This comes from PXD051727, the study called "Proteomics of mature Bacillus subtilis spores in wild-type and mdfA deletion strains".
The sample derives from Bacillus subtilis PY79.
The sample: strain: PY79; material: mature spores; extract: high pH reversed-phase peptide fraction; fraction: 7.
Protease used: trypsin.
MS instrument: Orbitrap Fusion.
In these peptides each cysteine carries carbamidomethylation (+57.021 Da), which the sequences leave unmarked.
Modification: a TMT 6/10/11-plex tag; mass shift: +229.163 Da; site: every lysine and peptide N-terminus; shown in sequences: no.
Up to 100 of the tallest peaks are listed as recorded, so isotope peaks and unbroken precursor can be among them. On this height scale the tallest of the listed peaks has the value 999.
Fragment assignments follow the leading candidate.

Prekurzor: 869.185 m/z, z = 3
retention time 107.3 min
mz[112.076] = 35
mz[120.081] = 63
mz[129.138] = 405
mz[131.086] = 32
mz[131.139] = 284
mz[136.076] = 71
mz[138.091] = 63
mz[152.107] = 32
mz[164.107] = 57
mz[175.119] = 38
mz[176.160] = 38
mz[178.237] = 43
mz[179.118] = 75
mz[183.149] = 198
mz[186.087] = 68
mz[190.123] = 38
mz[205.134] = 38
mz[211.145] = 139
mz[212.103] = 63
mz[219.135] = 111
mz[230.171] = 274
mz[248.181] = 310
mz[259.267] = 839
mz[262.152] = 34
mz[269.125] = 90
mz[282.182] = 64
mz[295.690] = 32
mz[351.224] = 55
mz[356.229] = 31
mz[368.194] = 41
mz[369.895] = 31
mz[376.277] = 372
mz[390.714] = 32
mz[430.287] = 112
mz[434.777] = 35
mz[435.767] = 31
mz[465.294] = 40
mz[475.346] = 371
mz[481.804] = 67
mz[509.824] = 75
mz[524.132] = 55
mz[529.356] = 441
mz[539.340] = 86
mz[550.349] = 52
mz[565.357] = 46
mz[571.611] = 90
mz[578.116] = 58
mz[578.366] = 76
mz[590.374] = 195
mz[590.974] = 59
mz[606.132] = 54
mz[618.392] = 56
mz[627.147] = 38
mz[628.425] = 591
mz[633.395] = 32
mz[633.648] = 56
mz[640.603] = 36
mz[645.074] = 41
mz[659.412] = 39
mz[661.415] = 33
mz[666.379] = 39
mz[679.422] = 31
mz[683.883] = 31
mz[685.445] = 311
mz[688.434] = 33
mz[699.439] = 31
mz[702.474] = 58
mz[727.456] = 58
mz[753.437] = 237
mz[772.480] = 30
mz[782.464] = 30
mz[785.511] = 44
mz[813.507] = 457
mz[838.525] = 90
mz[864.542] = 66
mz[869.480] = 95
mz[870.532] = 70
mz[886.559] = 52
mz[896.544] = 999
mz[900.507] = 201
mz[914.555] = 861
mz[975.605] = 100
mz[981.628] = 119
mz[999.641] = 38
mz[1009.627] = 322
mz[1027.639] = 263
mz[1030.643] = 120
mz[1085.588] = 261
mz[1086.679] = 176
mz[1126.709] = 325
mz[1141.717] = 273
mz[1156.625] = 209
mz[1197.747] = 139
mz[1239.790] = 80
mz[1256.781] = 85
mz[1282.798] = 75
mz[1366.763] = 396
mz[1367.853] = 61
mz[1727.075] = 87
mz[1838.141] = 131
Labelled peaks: 376.277 y1, 475.346 y2, 590.374 y3, 295.690 y3^2, 753.437 y4, 900.507 y5, 1085.588 y7, 1156.625 y8, 1366.763 y10, 683.883 y10^2, 430.287 b2, 529.356 b3, 628.425 b4, 685.445 b5, 813.507 b6, 914.555 b7, 1027.639 b8, 1126.709 b9, 1239.790 b10, 896.544 b7-H2O, 1009.627 b8-H2O, 785.511 a6, 886.559 a7, 999.641 a8, 183.149 internal-IP-CO, 186.087 internal-GQ, 211.145 internal-IP, 282.182 internal-PIA, 120.081 imm(F), 136.076 imm(Y), 230.171 cleaved tag, 129.138 tag reporter, 131.139 tag reporter
Top candidate: SLVVGQTIVIPIAGQFYDVK 0.99
Mods: only the fixed ones
Calculated mass: 2604.5297 Da
Matched intensity: 62%
Bonds covered: 16 of 19
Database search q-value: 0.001
Observed mass: 2604.533 Da
Specificity: one end was not made by the enzyme